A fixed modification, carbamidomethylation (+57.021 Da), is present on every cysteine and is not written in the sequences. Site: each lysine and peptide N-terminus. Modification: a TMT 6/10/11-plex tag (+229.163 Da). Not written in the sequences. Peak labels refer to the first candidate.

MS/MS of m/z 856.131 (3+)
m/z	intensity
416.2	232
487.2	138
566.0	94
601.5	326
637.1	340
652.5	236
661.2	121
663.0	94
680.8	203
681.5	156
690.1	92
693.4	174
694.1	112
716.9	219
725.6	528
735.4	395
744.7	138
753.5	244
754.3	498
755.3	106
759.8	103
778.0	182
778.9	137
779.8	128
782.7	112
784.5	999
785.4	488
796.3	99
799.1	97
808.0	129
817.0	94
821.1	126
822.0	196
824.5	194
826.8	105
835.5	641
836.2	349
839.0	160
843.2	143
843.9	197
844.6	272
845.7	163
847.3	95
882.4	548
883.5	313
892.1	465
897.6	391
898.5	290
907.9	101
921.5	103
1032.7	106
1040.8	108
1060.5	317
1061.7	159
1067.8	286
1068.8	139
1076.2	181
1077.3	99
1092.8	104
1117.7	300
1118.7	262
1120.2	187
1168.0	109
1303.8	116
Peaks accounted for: y4 = 416.2, y5 = 487.2, y8 = 784.5, y9 = 897.6, y10 = 1060.5, y11 = 1117.7, y17²⁺ = 843.2, b6 = 882.4, b11²⁺ = 690.1, b12²⁺ = 725.6, b13²⁺ = 754.3, b14²⁺ = 835.5, b15²⁺ = 892.1, b18²⁺ = 1040.8, b19²⁺ = 1076.2, b5-H2O = 735.4, y8 M+1 = 785.4, b6 M+1 = 883.5, y9 M+1 = 898.5, y10 M+1 = 1061.7
Interpretation: TFTSSEPLQTGAGYLPTVALAGR
Match confidence: highly likely
Mods: only the fixed ones | Elemental formula: C112[13C]4H185N28[15N]O36 | Calculated monoisotopic mass: 2565.3642 Da | Intensity explained: 50% | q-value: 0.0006 | Protein match: Outer membrane protein (PAPYR_5865, A0ABQ8UGU1) | Protein positions: 8968-8990 | Observed mass: 2565.371 Da

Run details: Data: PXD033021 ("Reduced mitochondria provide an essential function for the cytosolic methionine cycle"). This sample is of Paratrimastix pyriformis origin. The digest was prepared with trypsin. Spectra were recorded on Orbitrap Fusion using CID fragmentation. The fragment scans are low resolution (about ±0.5 m/z).